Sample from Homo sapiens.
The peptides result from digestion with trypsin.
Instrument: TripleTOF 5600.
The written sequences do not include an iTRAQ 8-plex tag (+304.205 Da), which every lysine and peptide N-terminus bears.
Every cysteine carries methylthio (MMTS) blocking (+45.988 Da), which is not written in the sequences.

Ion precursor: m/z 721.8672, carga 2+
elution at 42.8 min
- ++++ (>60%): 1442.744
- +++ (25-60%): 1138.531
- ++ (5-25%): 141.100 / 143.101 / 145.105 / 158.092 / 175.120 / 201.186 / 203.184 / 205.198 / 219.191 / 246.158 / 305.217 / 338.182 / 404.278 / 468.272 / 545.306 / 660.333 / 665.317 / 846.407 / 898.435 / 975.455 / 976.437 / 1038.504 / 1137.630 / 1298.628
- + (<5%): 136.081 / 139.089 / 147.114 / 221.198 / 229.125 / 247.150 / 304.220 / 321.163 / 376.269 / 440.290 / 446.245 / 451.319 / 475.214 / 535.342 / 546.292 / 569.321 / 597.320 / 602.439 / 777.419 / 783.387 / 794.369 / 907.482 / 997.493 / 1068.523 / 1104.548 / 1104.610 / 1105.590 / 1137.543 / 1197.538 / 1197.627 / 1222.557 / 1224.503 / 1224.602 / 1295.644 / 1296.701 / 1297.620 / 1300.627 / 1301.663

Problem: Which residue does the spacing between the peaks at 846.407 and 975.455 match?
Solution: Between the peaks lies a gap of 129.048, matching glutamate (E), for which the residue mass is 129.043.

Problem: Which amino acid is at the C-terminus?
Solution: Arginine (R)

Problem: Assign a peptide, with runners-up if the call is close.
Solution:
#1 YEWDVAEAR (0.99)

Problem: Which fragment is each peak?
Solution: 158.09 is y1-NH3 | 175.12 is y1 | 229.13 is y2-NH3 | 246.16 is y2 | 440.29 is a1 | 446.25 is y4 | 468.27 is b1 | 545.31 is y5 | 569.32 is a2 | 597.32 is b2 | 660.33 is y6 | 783.39 is b3 | 846.41 is y7 | 898.44 is b4 | 975.46 is y8 | 997.49 is b5 | 1068.52 is b6